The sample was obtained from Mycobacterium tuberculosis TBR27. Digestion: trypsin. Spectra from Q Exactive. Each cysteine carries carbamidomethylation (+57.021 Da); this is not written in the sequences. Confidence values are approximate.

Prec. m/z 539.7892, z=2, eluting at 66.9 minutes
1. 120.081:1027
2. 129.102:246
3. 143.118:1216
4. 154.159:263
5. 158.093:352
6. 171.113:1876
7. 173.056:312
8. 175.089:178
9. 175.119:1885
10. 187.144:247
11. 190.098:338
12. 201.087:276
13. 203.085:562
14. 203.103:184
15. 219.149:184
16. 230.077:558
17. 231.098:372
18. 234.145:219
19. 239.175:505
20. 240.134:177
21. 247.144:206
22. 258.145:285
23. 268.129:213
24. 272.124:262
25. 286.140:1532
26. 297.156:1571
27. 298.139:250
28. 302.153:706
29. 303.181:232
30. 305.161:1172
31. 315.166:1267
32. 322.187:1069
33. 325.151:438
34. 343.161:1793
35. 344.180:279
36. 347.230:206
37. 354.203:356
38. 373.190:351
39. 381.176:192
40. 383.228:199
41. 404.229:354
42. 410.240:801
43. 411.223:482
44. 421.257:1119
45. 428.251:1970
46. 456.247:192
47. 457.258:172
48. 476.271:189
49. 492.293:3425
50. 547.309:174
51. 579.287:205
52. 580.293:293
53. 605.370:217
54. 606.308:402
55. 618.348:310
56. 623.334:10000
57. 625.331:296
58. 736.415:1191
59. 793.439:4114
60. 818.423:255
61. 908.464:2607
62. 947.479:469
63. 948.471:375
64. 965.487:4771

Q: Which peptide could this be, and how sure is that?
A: LGDGIMAVFR
Reliability: 0.99
Close rivals: nothing close

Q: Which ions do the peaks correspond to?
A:
ion	m/z
y5	623.334
y9	965.487
y7	793.439
y4	492.293
y8	908.464
a5	428.251
y1	175.119
b2	171.113
b4	343.161
b3	286.140
a4	315.166
a2	143.118
y6	736.415
y2-17	305.161
y3	421.257
y2	322.187
imm. F	120.081
internal GIM	302.153
internal MA	203.085
internal GDG	230.077
y9-18	947.479
b4-18	325.151
y5-17	606.308
y9-18 isotope	948.471
y3-17	404.229
y1-17	158.093
internal GIMA	373.190
internal GD	173.056
a3	258.145
b3-18	268.129
internal VF	247.144
b5	456.247
internal VF-28	219.149
internal MA-28	175.089

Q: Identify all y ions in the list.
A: y1, y2, y3, y4, y5, y6, y7, y8 and y9.

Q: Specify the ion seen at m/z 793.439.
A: The signal at m/z 793.439 corresponds to y7, namely the last 7 residues (GIMAVFR), charge 1+.

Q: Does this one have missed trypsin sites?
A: None.

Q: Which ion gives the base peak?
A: m/z 623.334: y5, the last 5 residues (MAVFR), charge 1+.